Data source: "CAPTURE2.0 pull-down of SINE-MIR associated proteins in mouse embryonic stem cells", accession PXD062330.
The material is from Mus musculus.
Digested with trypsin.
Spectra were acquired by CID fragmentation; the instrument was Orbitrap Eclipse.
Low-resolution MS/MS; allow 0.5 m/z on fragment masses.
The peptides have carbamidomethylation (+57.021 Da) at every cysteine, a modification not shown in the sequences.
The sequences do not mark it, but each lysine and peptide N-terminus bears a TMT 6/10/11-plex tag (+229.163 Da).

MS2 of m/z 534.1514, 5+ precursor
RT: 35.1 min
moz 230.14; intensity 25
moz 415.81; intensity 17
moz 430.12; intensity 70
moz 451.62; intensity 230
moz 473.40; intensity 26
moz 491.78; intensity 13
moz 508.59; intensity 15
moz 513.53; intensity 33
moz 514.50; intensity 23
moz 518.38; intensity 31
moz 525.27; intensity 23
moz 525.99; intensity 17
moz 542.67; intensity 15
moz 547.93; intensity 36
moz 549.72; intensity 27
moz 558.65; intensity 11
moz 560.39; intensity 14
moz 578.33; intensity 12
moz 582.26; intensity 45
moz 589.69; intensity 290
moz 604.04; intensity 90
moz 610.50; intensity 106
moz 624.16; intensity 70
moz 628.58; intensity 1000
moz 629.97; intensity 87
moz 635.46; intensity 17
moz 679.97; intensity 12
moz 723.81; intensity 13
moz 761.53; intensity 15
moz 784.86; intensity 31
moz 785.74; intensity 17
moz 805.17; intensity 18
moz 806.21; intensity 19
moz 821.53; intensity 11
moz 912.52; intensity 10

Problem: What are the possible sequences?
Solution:
#1 LSAKPAPAKVDAKPK - confident

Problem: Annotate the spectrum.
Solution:
b11^3 or b8-NH3^2 589.69
y4^2 451.62
y11^3 604.04
y9^3 547.93

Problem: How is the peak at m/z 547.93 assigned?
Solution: The peak at m/z 547.93 is y9^3: the last 9 residues (PAKVDAKPK), charge 3+.